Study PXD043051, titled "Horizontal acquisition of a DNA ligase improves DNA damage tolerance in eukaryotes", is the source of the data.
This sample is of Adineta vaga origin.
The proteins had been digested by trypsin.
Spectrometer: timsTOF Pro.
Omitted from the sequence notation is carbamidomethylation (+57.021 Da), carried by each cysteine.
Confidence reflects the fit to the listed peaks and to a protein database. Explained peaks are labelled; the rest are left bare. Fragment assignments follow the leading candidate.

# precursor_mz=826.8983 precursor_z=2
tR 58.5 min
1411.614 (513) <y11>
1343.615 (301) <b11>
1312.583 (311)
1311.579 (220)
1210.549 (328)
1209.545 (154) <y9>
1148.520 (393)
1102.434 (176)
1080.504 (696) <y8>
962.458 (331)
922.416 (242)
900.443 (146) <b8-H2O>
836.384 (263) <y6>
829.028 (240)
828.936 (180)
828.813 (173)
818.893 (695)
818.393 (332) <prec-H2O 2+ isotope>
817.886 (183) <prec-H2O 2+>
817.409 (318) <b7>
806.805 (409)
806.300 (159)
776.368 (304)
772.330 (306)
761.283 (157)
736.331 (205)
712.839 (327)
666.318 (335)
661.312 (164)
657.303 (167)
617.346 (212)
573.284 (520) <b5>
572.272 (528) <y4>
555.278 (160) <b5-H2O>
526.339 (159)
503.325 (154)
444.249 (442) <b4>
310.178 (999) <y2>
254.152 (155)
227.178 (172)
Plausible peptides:
#1 KISDEPFTYFDYK (confidence 99%)
Mods: none
Elemental formula: C79H109N15O24
Monoisotopic mass: 1651.7770 Da
Cleavages seen: 6 of 12
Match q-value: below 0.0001
Observed mass: 1651.782 Da
Looks chimeric with: IIIYGEWCGGNIQK/2 at m/z 825.93, with b4 503.33, y7 776.37, y8 962.46, y10 1148.52, y11 1311.58